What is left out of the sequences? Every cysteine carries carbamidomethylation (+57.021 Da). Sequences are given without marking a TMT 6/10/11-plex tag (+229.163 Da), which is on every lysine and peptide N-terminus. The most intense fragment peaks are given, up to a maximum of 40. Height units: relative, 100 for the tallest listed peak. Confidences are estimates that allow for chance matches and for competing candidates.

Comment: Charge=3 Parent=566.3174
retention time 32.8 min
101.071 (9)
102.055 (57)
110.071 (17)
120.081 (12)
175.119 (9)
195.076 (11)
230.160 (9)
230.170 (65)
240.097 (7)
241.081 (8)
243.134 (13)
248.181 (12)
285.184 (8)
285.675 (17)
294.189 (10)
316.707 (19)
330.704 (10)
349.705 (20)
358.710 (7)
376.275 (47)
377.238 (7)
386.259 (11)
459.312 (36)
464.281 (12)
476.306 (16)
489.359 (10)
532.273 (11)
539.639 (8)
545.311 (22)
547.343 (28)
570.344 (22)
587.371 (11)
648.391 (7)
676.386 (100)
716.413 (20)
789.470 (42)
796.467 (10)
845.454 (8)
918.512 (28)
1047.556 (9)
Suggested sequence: LNTFFEENPK 90%
PTMs: only the fixed ones; Elemental formula: C73[13C]8H123N15[15N]2O22; Error: +3.9 ppm; Bond coverage: 4 of 9; Source protein: DNA gyrase subunit B (gyrB, A0A6P1ZNB8); Position in protein: 357-366; Protein's organism: Oceanidesulfovibrio marinus; Observed mass: 1695.930 Da
Annotation:
376.28 y1 +K
587.37 y3 +NP
294.19 y3(2+)
716.41 y4 +E
358.71 y4(2+)
845.45 y5 +E
570.34 y3-NH3
285.68 y3-NH3(2+)
349.71 y4-H2O(2+)
102.06 imm. E
120.08 imm. F
230.17 whole tag

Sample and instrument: The biological source of the sample is Oceanidesulfovibrio marinus. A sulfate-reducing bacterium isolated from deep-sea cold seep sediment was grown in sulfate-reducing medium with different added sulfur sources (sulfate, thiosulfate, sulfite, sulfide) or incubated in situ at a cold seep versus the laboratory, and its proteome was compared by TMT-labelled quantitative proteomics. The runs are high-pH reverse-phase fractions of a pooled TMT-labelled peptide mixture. Sample conditions: run type: fraction series; strain: CS1; material: cells. Protease: trypsin. Run on Q Exactive Plus, fragmented with HCD.